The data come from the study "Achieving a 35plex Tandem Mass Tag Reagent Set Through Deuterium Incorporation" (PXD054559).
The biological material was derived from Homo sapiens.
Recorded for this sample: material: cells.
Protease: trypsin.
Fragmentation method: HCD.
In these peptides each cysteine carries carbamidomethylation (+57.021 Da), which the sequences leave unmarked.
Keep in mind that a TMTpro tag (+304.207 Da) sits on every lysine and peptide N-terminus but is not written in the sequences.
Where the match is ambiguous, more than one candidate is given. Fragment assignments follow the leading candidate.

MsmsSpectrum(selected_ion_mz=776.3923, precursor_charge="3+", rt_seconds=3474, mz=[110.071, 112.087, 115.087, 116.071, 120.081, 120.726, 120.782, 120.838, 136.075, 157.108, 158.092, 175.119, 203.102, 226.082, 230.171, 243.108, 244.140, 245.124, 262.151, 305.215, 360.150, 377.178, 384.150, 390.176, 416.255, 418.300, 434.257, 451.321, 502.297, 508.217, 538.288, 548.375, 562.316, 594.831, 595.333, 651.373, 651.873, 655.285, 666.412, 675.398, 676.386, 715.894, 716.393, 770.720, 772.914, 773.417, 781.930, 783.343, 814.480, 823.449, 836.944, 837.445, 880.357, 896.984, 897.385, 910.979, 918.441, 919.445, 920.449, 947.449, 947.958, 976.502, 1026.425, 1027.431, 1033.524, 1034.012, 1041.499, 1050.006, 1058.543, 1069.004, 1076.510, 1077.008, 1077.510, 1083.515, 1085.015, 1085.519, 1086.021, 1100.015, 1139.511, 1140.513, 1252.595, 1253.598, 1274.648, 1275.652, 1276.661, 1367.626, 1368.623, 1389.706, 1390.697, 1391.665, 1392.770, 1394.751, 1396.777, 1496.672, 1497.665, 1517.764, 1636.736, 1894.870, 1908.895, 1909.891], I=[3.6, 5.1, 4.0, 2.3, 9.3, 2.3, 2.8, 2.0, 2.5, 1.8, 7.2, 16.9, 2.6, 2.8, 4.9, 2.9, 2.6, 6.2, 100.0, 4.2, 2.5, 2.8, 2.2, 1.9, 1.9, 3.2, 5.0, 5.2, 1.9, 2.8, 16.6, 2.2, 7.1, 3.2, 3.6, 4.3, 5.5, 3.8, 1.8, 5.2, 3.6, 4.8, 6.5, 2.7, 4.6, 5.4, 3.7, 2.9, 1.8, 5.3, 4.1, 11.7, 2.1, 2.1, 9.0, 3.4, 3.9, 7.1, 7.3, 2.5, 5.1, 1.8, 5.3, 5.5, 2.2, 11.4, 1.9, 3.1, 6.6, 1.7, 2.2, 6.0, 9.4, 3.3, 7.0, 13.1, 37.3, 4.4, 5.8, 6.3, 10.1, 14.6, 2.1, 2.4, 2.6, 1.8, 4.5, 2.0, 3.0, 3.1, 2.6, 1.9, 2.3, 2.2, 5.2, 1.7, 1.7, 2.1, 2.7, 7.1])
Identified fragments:
175.119  y1
262.151  y2
377.178  y3
508.217  y4
655.285  y5
783.343  y6
897.385  y7
1026.425  y8
1139.511  y9
1252.595  y10
1367.626  y11
1496.672  y12
947.449  y15^2
434.257  b1
562.316  b2
675.398  b3
416.255  b4^2
538.288  b6^2
594.831  b7^2
651.373  b8^2
715.894  b9^2
772.914  b10^2
836.944  b11^2
157.108  y1-H2O
158.092  y1-NH3
244.140  y2-H2O
245.124  y2-NH3
360.150  y3-NH3
880.357  y7-NH3
814.480  b4-NH3
1058.543  b6-NH3
770.720  prec-NH3^3
243.108  int(NQ)
390.176  int(NQF)
112.087  imm R-NH3
120.081  imm F
305.215  tag ion
595.333  b7^2+i
651.873  b8^2+i
716.393  b9^2+i
773.417  b10^2+i
947.958  y15^2+i
1027.431  y8+i
1140.513  y9+i
1253.598  y10+i
Candidate peptides:
  EQIREDILENQFMDSR: 99%
Modifications: only the fixed ones
Calculated monoisotopic mass: 2326.1548 Da
Precursor mass error: +0.1 ppm
Intensity explained: 57%
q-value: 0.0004
Protein: Glutathione S-transferase Mu 2 (GSTM2, P28161)
Position in protein: 93-108